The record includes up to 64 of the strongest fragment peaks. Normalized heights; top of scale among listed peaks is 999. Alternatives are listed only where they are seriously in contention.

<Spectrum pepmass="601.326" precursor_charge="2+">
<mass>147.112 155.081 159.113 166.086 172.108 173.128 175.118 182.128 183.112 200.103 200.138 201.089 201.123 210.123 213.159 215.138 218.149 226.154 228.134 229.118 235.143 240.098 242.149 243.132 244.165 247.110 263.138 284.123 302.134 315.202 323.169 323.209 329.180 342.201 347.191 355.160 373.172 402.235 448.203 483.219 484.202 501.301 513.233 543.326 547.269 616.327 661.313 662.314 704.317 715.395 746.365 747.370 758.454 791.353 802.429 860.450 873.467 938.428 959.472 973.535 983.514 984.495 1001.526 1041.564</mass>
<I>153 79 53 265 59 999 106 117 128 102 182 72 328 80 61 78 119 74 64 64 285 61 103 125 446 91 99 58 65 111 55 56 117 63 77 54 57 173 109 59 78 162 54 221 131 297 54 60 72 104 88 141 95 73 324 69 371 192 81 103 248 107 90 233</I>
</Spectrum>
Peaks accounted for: 147.112 = y1; 172.108 = internal QA-CO; 173.128 = a2; 183.112 = b2-H2O; 200.103 = internal QA; 201.123 = b2; 226.154 = y2-H2O; 242.149 = internal IQ; 244.165 = y2; 284.123 = internal SVD-H2O; 302.134 = internal SVD; 315.202 = y3; 329.180 = b3; 373.172 = internal ASVD; 402.235 = y4; 501.301 = y5; 616.327 = y6; 715.395 = y7; 802.429 = y8; 873.467 = y9; 983.514 = y10-H2O; 984.495 = y10-NH3; 1001.526 = y10
Best candidate: SIQASVDVSAPK
Confidence: very strong, 99%
Molecular formula: C51H88N14O19; Matched intensity: 53%; Backbone bonds with an ion: 10 of 11; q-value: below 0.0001; Taxon: Homo sapiens

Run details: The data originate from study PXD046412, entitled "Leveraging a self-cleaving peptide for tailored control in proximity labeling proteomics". Taxonomy: Homo sapiens. Experimental condition: material: cells; extract: streptavidin pull-down of biotinylated proteins. The protease used was trypsin. The peptides were measured on Q Exactive HF. Charge deconvolution was applied to those fragments whose charge was readable.